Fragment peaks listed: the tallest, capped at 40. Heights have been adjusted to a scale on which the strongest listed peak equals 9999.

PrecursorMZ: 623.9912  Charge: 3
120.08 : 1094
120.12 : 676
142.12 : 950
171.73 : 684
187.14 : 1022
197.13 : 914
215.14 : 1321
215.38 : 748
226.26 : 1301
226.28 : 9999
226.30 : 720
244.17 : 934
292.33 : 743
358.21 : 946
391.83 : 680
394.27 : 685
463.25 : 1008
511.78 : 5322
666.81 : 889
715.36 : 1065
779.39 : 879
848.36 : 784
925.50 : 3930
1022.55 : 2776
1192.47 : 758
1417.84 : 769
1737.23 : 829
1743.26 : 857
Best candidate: LTVEGFSNPPLEEVNPK, probable
Modified residues: none; Molecular formula: C84H132N20O28; Monoisotopic mass: 1868.9520 Da; Mass error: -0.1 ppm; Share of listed intensity explained: 47%; Backbone bonds with an ion: 6 of 16; Species: Chlamydomonas reinhardtii; Neutral mass: 1868.952 Da; Order taken from the database: L1-T2, V3-N8, P10-L11, E12-V14, P16-K17
Peak assignments: 511.78: y9++ | 925.50: y8+ | 1022.55: y9+ | 215.14: b2+ | 120.08: imm F | 715.36: y6+ | 187.14: a2+ | 463.25: y8++ | 358.21: y3+ | 244.17: y2+ | 197.13: b2-H2O+

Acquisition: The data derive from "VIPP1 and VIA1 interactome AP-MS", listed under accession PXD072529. The study's record names Synechocystis sp. PCC 6803 and Chlamydomonas reinhardtii. Conditions of this sample: extract: co-immunoprecipitation eluate, in-gel trypsin digest. Digestion: trypsin. The spectra were recorded with HCD fragmentation.